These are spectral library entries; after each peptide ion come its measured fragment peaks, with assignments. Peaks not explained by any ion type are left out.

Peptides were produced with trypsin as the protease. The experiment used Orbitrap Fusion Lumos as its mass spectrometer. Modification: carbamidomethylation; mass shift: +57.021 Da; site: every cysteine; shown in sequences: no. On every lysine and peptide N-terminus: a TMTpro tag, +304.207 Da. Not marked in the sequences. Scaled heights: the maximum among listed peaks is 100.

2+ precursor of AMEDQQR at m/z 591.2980
431.236 (100) [y3] 751.361 (47) [b4] 175.119 (23) [y1]
546.263 (22) [y4] 507.292 (22) [b2] 636.333 (21) [b3]
376.251 (20) [b1] 413.225 (11) [y3-18] 879.419 (10) [b5]
806.345 (10) [y6] 414.209 (7) [y3-17] 303.178 (5) [y2]
608.339 (5) [a3] 529.235 (5) [y4-17] 286.151 (5) [y2-17]
675.304 (5) [y5] 851.424 (4) [a5] 158.092 (4) [y1-17]
305.215 (4) [intact tag] 348.258 (4) [a1] 376.117 (4) [int MED]
582.294 (3) [precursor-18(2+)] 479.295 (2) [a2]
Estimated confidence: firm

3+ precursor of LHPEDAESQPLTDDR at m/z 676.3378
555.357 (100) [b2] 716.357 (96) [y6] 448.743 (69) [b5(2+)]
418.298 (61) [b1] 290.146 (44) [y2] 931.447 (36) [y8]
342.129 (31) [int PED] 527.363 (31) [a2] 484.262 (29) [b6(2+)]
548.782 (29) [b7(2+)] 1060.492 (21) [y9] 583.291 (20) [b8-18(2+)]
1246.557 (19) [y11] 175.119 (16) [y1] 390.303 (15) [a1]
391.230 (15) [b4(2+)] 592.299 (15) [b8(2+)] 1131.527 (15) [y10]
1472.641 (14) [y13] 278.182 (14) [b2(2+)] 227.102 (12) [int PE]
110.071 (12) [imm(H)] 1375.597 (12) [y12] 413.167 (11) [int PEDA]
506.221 (11) [y4] 358.682 (9) [y6(2+)] 305.215 (9) [intact tag]
542.209 (9) [int PEDAE] 619.304 (8) [y5] 827.391 (8) [y7-17]
656.326 (7) [b9(2+)] 1229.519 (7) [y11-17] 896.487 (6) [b5]
844.415 (6) [y7] 699.332 (6) [y6-17] 427.219 (5) [int PLTD]
1165.574 (5) [b8-18] 1042.484 (5) [y9-18] 914.421 (4) [y8-17]
1228.547 (4) [y11-18] 796.357 (4) [y14-18(2+)] 211.144 (4) [int PL]
1357.591 (4) [y12-18]
Estimated confidence: firm

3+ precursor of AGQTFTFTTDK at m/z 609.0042
451.319 (100) [y1] 120.080 (66) [imm(F)] 662.376 (51) [b4]
305.213 (41) [intact tag] 561.330 (41) [b3] 566.346 (40) [y2]
667.392 (36) [y3] 376.250 (29) [b1] 768.442 (26) [y4]
644.368 (21) [b4-18] 809.452 (11) [b5] 892.483 (11) [b6-18]
433.271 (9) [b2] 910.493 (8) [b6]
Estimated confidence: firm